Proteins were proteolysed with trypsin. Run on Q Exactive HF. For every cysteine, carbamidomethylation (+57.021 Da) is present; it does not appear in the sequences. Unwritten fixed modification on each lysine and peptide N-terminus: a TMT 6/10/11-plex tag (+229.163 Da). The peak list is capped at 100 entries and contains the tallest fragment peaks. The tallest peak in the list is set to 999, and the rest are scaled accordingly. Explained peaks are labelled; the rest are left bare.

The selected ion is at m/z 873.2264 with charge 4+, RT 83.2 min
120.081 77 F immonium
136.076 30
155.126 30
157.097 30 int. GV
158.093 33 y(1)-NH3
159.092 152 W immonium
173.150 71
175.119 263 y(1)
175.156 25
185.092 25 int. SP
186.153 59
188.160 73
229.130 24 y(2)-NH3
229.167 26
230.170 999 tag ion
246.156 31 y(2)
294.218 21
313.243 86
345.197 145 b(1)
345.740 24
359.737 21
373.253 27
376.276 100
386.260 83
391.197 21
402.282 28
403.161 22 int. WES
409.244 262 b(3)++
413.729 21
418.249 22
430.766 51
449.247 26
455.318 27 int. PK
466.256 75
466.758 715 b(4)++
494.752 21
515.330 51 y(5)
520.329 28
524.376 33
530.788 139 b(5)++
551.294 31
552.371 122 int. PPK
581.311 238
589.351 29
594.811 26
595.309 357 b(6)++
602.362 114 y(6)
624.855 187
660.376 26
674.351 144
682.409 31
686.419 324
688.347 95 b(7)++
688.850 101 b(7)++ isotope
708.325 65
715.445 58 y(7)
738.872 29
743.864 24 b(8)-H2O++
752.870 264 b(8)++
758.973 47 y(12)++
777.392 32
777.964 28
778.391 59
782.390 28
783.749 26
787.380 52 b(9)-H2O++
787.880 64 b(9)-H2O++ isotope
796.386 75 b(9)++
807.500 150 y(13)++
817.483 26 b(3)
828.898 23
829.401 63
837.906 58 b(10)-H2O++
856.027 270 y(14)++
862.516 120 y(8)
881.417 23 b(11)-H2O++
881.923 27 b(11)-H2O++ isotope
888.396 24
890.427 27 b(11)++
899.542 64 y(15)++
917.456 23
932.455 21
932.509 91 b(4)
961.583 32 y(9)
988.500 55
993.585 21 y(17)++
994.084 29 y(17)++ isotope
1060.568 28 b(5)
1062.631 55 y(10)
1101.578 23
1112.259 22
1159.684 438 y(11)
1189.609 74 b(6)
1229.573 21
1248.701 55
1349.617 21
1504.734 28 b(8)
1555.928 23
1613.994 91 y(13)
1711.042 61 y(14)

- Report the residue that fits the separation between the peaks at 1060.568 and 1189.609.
  The gap equals 129.041 and corresponds to glutamate (E), which has a residue mass of 129.043.

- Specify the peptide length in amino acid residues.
  The peptide has 25 residues.

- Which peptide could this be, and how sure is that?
  DKDDQEWESTSPPKPTVFISGVIAR (confidence 99%)